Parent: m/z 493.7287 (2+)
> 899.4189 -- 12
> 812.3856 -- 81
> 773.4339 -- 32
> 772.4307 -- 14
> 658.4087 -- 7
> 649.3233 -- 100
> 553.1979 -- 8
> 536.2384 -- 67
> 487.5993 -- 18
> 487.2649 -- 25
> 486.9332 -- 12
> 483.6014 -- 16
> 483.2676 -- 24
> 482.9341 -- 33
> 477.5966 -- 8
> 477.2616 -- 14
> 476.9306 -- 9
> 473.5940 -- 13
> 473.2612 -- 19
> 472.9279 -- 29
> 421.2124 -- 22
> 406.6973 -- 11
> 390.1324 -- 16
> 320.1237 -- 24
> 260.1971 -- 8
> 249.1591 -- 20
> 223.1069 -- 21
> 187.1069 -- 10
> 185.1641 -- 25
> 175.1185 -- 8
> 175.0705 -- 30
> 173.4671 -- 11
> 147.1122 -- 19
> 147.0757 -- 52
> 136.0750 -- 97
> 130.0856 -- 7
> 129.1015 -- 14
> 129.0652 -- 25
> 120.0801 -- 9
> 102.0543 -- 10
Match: SSYLDC[+58.0055]IK
Est. probability: 0.99
Bond coverage: 7 of 7 | Order not shown by the fragments: none
Explained peaks:
129.1015 → y1-H2O
130.0856 → y1-NH3
136.0750 → Imm-Y
147.0757 → a2
147.1122 → y1
175.0705 → b2
260.1971 → y2
320.1237 → b3-H2O
390.1324 → LDC[+58.0055] internal
406.6973 → y6++
421.2124 → y3
536.2384 → y4
553.1979 → YLDC[+58.0055] internal
649.3233 → y5
812.3856 → y6
899.4189 → y7

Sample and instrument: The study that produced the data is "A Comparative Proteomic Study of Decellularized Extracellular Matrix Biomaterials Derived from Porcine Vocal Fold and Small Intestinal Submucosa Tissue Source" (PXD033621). The analysed material came from Sus scrofa. The enzyme used for digestion was trypsin. Run on Orbitrap Fusion.